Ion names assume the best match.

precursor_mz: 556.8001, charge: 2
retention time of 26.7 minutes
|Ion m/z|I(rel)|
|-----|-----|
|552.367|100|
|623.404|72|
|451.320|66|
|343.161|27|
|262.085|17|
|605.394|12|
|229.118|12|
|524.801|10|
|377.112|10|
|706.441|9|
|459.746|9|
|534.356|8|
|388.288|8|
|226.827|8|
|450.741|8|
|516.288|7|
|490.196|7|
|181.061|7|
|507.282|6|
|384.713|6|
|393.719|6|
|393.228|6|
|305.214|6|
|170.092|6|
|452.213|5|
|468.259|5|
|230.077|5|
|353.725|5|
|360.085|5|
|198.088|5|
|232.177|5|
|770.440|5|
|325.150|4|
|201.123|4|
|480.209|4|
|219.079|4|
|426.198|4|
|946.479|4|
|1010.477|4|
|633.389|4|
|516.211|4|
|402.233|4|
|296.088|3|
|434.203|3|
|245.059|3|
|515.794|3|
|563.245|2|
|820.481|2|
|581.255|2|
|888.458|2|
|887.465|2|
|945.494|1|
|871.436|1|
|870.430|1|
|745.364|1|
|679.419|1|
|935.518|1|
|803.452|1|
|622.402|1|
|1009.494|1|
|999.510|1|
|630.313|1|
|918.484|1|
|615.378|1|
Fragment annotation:
451.320: y(1)
552.367: y(2)
623.404: y(3)
770.440: y(4)
999.510: y(6)
229.118: b(2)
343.161: b(3)
490.196: b(4)
534.356: y(2)-H2O
605.394: y(3)-H2O
706.441: y(4)-CH4SO
820.481: y(5)-CH4SO
325.150: b(3)-H2O
426.198: b(4)-CH4SO
201.123: a(2)
524.801: p-CH4SO++
219.079: internal M(ox)A
230.077: internal DN
262.085: internal NM(ox)
377.112: internal DNM(ox)
305.214: cleaved tag
Peptide call: LDNM(ox)ATK(tmtpro)
Estimated probability: 99%
Calculated mass: 1111.5868 Da; Bond coverage: 6 of 6

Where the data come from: Peptides were produced with trypsin as the protease. Acquired on Orbitrap Fusion Lumos.